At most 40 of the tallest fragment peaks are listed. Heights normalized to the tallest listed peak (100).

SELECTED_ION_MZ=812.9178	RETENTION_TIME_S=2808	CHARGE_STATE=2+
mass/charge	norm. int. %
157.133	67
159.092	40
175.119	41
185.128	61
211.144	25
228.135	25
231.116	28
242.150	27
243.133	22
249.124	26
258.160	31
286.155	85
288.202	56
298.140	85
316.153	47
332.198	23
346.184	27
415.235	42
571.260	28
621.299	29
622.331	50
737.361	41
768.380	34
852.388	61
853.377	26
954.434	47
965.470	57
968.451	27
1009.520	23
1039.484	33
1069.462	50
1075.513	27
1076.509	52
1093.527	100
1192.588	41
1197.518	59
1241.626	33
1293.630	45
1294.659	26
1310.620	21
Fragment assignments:
mz,ion
175.12,y1 +R
346.18,y3 +NG
622.33,y5 +YL
737.36,y6 +D
852.39,y7 +D
965.47,y8 +L
1093.53,y9 +Q
1192.59,y10 +V
185.13,b2 +AI
332.20,b3 +F
1075.51,y9-H2O
1076.51,y9-NH3
415.24,b4-H2O
157.13,a2
228.14,internal VQ
242.15,internal QL
249.12,internal FT
Best match: AIFTVQLDDYLNGR
Posterior probability: 99%
Close rivals: nothing close
PTMs: none | Monoisotopic mass: 1623.8257 Da | Precursor mass error: -2.8 ppm | Backbone bonds with an ion: 10 of 13 | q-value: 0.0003 | Neutral mass: 1623.821 Da | Peptide ends: one end was not made by the enzyme | Order taken from the database: A1-I2, Y10-L11, N12-G13

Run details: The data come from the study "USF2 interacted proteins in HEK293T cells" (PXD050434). Sample origin: Homo sapiens. Experimental condition: strain: HEK293T; material: cells; genotype: overexpression of GFP-USF2; treatment: GFP-Trap pull-down (bait GFP-USF2); extract: GFP-Trap eluate. Protease used: trypsin. Note that the data were acquired on Orbitrap Exploris 240 with HCD fragmentation.